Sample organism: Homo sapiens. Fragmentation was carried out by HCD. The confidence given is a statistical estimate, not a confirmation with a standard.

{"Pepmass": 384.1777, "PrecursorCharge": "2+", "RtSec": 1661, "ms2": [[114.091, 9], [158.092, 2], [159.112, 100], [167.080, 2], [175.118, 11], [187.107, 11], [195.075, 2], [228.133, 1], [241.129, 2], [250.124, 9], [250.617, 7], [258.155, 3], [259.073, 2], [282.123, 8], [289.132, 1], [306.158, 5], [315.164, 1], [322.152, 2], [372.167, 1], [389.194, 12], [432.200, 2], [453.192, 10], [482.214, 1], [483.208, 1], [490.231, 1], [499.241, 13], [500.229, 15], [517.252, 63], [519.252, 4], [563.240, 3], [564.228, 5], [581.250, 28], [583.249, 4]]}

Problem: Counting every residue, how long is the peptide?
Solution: 6 residues.

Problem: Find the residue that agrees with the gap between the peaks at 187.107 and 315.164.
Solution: The spacing comes out at 128.057. That corresponds to glutamine (Q), residue mass 128.059.

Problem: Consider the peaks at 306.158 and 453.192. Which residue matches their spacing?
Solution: Gap 147.034: methionine (M) with oxidation, residue mass 147.035.

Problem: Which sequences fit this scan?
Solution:
* SVQM[Oxidation]MR (0.90)
* SVQMM[Oxidation]R (0.10)
Localization is not certain.

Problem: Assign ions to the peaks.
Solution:
175.118: y1
306.158: y2
453.192: y3
581.250: y4
187.107: b2
315.164: b3
158.092: y1-NH3
289.132: y2-NH3
389.194: y3-CH4SO
517.252: y4-CH4SO
563.240: y4-H2O
564.228: y4-NH3
159.112: a2
228.133: int(VQ)